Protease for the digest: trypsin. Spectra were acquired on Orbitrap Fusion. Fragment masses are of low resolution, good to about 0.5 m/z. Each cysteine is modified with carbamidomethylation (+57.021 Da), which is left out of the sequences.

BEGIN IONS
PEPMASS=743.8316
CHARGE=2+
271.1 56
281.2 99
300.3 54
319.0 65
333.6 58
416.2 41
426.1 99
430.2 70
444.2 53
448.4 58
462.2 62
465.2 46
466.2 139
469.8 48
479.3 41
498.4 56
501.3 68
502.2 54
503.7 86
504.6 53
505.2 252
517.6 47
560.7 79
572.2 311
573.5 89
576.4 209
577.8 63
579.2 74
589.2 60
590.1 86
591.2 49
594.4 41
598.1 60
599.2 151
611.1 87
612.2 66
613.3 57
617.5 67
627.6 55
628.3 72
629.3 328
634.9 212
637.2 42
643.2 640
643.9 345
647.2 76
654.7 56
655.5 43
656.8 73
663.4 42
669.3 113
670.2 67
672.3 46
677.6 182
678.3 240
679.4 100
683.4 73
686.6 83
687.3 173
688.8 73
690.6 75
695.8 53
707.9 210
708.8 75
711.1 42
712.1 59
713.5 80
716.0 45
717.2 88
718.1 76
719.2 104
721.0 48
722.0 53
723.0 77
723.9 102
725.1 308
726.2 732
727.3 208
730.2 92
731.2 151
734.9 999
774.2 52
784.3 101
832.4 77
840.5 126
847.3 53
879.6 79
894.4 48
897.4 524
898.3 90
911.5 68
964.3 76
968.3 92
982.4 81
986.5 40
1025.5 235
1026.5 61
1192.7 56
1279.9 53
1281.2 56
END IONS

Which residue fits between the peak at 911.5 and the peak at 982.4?
Subtraction gives 70.9, which matches the residue mass of alanine (A) (71.0).

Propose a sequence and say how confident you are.
GGSPYGAGTYAGDGTR
Reliability: 0.99

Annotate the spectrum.
281.2 -> b(4)-H2O, 444.2 -> b(5)-H2O, 448.4 -> y(4), 462.2 -> b(5), 501.3 -> b(6)-H2O, 505.2 -> y(5), 572.2 -> b(7)-H2O, 576.4 -> y(6), 629.3 -> b(8)-H2O, 643.2 -> y(13) 2+, 647.2 -> b(8), 734.9 -> prec-H2O 2+, 840.5 -> y(8), 897.4 -> y(9), 898.3 -> y(9) iso1, 911.5 -> b(10), 982.4 -> b(11), 1025.5 -> y(11), 1026.5 -> y(11) iso1

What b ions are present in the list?
b5, b8, b10 and b11.